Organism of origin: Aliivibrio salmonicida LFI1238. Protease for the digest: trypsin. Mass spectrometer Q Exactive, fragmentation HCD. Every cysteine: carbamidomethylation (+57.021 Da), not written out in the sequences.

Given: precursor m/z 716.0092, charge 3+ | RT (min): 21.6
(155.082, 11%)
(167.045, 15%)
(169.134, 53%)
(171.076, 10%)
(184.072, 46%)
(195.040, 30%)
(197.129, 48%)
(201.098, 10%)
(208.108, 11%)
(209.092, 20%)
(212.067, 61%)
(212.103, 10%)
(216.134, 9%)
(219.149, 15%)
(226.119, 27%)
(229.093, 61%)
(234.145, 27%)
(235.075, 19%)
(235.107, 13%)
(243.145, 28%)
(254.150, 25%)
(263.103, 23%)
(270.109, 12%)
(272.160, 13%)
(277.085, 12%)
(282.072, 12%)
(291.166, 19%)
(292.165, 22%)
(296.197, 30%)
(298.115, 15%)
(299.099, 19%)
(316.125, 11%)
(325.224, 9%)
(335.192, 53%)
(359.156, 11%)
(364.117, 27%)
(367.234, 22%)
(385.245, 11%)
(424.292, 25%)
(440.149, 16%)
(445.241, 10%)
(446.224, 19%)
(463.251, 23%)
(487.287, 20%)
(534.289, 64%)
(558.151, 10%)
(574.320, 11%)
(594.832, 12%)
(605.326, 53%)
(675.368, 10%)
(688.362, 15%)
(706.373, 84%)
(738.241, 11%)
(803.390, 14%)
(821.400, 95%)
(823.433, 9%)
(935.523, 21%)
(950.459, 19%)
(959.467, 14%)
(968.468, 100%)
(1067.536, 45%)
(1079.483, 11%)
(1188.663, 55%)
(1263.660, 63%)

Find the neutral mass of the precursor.
2145.006 Da [(m/z − 1.00728) × 3].

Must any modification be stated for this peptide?
Yes. Modification entry: oxidation on M4.

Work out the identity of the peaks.
234.15 is y2, 335.19 is y3, 463.25 is y4, 534.29 is y5, 605.33 is y6, 706.37 is y7, 821.40 is y8, 968.47 is y9, 1067.54 is y10, 1263.66 is y12, 959.47 is y17²⁺, 229.09 is b2, 316.13 is b3, 1079.48 is b9, 216.13 is y2-H2O, 445.24 is y4-H2O, 446.22 is y4-NH3, 688.36 is y7-H2O, 803.39 is y8-H2O, 950.46 is y9-H2O, 212.07 is b2-NH3, 298.12 is b3-H2O, 299.10 is b3-NH3, 738.24 is b6-NH3, 201.10 is a2, 169.13 is internal-PV-CO, 197.13 is internal-PV, 235.08 is internal-SM(ox), 235.11 is internal-FD-CO, 263.10 is internal-FD, 277.09 is internal-M(ox)E, 292.17 is internal-YK, 296.20 is internal-PVV, 325.22 is internal-KPV, 359.16 is internal-DTAA, 364.12 is internal-SM(ox)E, 424.29 is internal-KPVV, 440.15 is internal-M(ox)EY

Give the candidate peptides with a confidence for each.
NNSM(ox)EYKPVVFDTAAQTSK
Estimated probability: 0.99

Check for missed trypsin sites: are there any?
Zero missed sites.

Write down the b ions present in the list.
b2, b3 and b9.